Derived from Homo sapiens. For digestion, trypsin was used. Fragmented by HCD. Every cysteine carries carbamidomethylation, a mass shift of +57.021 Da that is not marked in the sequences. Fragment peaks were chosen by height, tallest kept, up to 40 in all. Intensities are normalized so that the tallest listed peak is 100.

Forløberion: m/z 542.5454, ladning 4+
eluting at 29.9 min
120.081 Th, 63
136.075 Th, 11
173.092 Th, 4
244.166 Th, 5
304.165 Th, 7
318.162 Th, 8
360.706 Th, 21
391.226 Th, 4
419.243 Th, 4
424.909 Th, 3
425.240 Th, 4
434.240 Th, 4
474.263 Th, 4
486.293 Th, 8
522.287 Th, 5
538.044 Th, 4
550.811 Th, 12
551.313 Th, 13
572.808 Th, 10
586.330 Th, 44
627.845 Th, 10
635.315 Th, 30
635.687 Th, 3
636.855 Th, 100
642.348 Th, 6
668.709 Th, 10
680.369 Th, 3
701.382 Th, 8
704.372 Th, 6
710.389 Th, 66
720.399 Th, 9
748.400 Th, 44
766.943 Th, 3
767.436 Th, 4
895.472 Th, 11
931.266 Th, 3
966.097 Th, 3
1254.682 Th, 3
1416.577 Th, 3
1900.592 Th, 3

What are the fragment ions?
244.166 y2, 486.293 y9^2, 550.811 y10^2, 586.330 y11^2, 391.226 y11^3, 636.855 y12^2, 424.909 y12^3, 710.389 y13^2, 766.943 y14^2, 635.687 y17^3, 668.709 y18^3, 419.243 b3, 635.315 b5, 318.162 b5^2, 748.400 b6, 895.472 b7, 1254.682 y12-H2O, 627.845 y12-H2O^2, 701.382 y13-H2O^2, 538.044 prec-H2O^4, 173.092 int TA, 120.081 immonium F, 136.075 immonium Y, 425.240 y12^3 13C, 551.313 y10^2 13C

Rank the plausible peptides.
YVRDTLFTAESGTRRGIPK
Assignment confidence: 99%
Alternative assignments: none

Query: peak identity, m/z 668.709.
The identity of the m/z 668.709 peak is y18^3: the last 18 residues (VRDTLFTAESGTRRGIPK), charge 3+.

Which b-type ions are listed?
b3, b5, b6 and b7.

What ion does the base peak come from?
m/z 636.855 represents y12^2, namely the last 12 residues (TAESGTRRGIPK), charge 2+.

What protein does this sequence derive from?
Collagen alpha-1(XIV) chain (COL14A1, Q05707), residues 1118 to 1136.